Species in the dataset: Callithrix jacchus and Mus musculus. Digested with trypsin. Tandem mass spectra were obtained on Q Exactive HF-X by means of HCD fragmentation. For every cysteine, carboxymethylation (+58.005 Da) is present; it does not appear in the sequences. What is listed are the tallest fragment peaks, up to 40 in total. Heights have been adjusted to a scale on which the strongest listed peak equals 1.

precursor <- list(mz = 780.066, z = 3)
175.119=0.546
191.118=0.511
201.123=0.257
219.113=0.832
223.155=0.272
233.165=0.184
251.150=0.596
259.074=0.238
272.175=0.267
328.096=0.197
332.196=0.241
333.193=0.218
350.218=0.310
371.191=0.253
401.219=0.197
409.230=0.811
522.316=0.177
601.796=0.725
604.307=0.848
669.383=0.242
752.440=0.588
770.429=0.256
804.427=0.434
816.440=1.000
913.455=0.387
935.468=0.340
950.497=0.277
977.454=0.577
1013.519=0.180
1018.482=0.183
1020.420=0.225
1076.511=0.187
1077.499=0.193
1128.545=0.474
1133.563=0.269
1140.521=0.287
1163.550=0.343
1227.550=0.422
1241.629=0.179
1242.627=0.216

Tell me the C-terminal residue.
Arginine (R)

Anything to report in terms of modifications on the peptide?
No reportable modification.

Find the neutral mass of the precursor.
From (m/z − 1.00728) × 3 we get 2337.176 Da.

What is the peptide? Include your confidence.
IHVIEQTEFIDDQTFLPHR 99%

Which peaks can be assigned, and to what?
409.230: y3 | 251.150: b2 | 175.119: y1 | 1128.545: y9 | 804.427: b7-NH3 | 350.218: b3 | 950.497: b8 | 223.155: a2 | 770.429: y6 | 371.191: int(IEQ) | 669.383: y5 | 1242.627: y10 13C | 1013.519: y8 | 1241.629: y10 | 522.316: y4

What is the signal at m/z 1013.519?
The peak at m/z 1013.519 belongs to y8, i.e. the last 8 residues (DQTFLPHR), charge 1+.

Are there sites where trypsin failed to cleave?
The peptide contains none.

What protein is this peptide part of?
Rho GTPase-activating protein 5 (Arhgap5, P97393, Mus musculus), residues 90 to 108; it is shared, with other genes numbering 1.